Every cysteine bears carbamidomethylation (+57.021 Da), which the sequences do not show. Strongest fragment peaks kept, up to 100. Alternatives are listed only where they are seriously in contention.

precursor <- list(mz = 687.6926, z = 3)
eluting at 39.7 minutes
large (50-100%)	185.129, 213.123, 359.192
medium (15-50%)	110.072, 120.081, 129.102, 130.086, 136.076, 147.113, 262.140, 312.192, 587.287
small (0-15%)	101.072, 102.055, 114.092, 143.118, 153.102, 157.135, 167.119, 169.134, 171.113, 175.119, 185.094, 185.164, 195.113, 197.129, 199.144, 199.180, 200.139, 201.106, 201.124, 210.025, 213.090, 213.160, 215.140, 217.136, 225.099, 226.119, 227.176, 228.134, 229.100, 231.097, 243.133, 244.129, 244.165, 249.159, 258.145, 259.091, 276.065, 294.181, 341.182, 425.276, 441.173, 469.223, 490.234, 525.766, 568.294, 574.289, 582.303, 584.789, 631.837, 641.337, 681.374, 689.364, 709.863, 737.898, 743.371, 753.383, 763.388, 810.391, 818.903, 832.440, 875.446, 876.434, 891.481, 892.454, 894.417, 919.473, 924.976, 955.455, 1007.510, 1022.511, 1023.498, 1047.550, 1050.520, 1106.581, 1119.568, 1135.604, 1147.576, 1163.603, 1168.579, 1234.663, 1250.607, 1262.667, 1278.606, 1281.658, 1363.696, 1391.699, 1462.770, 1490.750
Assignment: [Acetyl]-AVVLMSHLGRPDGVPMPDK
Match probability: 0.99
Modified residues: acetylation on the N-terminus | Molecular formula: C90H149N25O26S2 | Error: +0.6 ppm | Explained intensity: 65% | Source protein: Phosphoglycerate kinase 2 (PGK2, P07205) | Protein's organism: Homo sapiens
Interpreted peaks:
110.072  immonium H
129.102  y1-H2O
130.086  y1-NH3
143.118  internal LG-CO
147.113  y1
169.134  internal VP-CO
171.113  internal LG
185.129  a2
185.164  internal VL-CO
195.113  b2-H2O
197.129  internal VP
199.144  internal VV
201.106  internal PM-CO
213.123  b2
213.160  internal VL
225.099  internal SH
229.100  internal PM
244.129  y2-H2O
262.140  y2
294.181  b3-H2O
312.192  b3
341.182  y3-H2O
359.192  y3
425.276  b4
469.223  y9-H2O^2+
490.234  y4
584.789  y11^2+
587.287  y5
641.337  y12^2+
709.863  y13^2+
737.898  b14^2+
743.371  y7
753.383  y14^2+
810.391  y15-NH3^2+
818.903  y15^2+
875.446  y16^2+
924.976  y17^2+
955.455  y9
1168.579  y11
1281.658  y12

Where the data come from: Biological source: Homo sapiens. Sample details: material: ejaculated spermatozoa. For digestion, trypsin was used. Fragmentation = HCD.